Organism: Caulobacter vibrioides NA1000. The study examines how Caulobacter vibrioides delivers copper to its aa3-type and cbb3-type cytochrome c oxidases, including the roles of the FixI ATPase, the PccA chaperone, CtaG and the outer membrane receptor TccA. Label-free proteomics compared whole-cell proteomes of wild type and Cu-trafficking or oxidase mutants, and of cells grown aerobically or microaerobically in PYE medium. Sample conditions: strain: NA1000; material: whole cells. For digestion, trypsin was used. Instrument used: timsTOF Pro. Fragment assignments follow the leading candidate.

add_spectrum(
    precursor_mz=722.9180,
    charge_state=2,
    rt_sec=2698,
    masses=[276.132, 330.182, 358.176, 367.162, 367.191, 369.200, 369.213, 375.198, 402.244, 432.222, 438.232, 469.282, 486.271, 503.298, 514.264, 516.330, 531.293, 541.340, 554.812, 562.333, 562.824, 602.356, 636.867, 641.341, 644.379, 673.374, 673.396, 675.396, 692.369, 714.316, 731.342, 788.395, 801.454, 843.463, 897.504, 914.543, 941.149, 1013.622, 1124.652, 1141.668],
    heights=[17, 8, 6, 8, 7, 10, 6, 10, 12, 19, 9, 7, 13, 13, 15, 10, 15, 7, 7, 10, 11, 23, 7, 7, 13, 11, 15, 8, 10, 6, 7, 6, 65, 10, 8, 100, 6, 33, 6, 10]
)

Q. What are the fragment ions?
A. 276.132: internal-FQ | 375.198: internal-VFQ | 402.244: y3 | 432.222: b4 | 503.298: a5 | 514.264: b5-NH3 | 531.293: b5 | 562.333: y10-H2O++ | 562.824: y10-NH3++ | 602.356: y5 | 644.379: b6 | 673.396: y6 | 801.454: y7 | 843.463: b8 | 897.504: y8-NH3 | 914.543: y8 | 1013.622: y9 | 1124.652: y10-NH3 | 1141.668: y10

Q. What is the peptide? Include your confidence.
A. GVFQVIQASLINR
P(correct): 99%